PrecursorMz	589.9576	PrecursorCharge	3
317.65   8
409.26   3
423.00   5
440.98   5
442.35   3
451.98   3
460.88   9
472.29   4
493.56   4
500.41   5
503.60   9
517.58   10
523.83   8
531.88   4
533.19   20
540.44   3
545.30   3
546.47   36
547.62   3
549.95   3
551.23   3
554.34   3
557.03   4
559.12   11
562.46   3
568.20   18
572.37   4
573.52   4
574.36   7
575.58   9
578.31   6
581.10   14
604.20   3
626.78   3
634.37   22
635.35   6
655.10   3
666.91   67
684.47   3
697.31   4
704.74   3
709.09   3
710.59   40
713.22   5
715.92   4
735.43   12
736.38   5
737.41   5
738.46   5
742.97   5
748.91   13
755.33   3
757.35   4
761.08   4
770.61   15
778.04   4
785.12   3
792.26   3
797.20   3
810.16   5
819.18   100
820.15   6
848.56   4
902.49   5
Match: MPDYIHYITPQFSR - firm, 99%
Molecular formula: C82H118N20O22S | Calculated mass: 1766.8450 Da | Matched intensity: 42% | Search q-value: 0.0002 | Source protein: Phosphoribulokinase (BAE27_08340, A0A1E7YM60) | Species: Acidithiobacillus caldus | Observed mass: 1766.851 Da | Residues whose order the peaks leave open: D3-H6, P10-Q11, F12-R14
Identified fragments: y5++ (317.65); y3 (409.26); b7++ (460.88); b8++ (517.58); y13+++ (546.47); b9++ (568.20); y5 (634.37); y5 isotope (635.35); y6 (735.43); y6 isotope (736.38); b6 (757.35); y12++ (770.61); y13++ (819.18); y7 (848.56)

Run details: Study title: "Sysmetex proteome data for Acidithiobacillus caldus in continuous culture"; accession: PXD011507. The sample was sourced from Acidithiobacillus caldus. Recorded for this sample: strain: DSM 8584; genome: GCF_000175575.2; setting: axenic continuous culture, 38 °C; medium: Mackintosh basal salt medium with 5 mM potassium tetrathionate, pH 2.0. The proteins underwent trypsin digestion. Instrument: LTQ Orbitrap Elite (fragmentation by CID). The fragment scans are low resolution (about ±0.5 m/z).